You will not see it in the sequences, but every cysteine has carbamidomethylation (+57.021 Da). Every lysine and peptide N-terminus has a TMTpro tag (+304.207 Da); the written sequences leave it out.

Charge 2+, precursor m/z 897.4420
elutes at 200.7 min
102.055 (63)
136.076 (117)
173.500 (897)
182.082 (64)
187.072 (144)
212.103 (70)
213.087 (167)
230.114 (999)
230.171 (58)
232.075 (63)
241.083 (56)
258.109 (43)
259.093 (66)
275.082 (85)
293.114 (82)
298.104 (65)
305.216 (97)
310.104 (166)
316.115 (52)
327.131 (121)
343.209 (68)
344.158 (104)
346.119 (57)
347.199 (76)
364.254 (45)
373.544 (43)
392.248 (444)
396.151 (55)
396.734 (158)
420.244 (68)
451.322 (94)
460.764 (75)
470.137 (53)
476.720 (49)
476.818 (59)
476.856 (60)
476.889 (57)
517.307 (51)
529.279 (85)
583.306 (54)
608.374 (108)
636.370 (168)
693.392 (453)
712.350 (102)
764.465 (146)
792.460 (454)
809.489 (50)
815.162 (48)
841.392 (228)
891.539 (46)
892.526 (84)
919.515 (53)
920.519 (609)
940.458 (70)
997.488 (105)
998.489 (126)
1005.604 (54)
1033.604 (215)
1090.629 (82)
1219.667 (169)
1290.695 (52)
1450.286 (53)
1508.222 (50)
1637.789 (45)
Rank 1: SPFGVQIGEACNPN
How sure: very strong, 99%
Other candidates: none
Formula: C71[13C]7H121N19[15N]2O25S; Theoretical neutral mass: 1792.8739 Da; Bond coverage: 11 of 13; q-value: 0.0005; From protein: Filamin-B (Flnb, Q80X90); Protein positions: 440-453; Cleavage: one end was not made by the enzyme
Annotated peaks:
230.11: y2
344.16: y3
392.25: b1
636.37: b3
693.39: b4
792.46: b5
920.52: b6
1033.60: b7
1090.63: b8
1219.67: b9
1290.70: b10
212.10: y2-H2O
213.09: y2-NH3
327.13: y3-NH3
364.25: a1
608.37: a3
764.47: a5
892.53: a6
1005.60: a7
187.07: int. GE
232.08: int. AC
258.11: int. GEA
275.08: int. CN
346.12: int. ACN
529.28: int. PFGVQ
102.06: immonium E
305.22: cleaved tag

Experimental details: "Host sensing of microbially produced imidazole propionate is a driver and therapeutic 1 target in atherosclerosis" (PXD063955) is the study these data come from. Species sampled: Mus musculus. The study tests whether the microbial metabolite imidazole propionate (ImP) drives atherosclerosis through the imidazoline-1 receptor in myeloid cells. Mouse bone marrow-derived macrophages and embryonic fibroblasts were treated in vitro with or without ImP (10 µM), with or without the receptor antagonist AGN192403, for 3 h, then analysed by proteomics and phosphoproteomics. Protein cleavage by trypsin. Fragmentation was carried out by HCD, with Orbitrap Fusion as the instrument.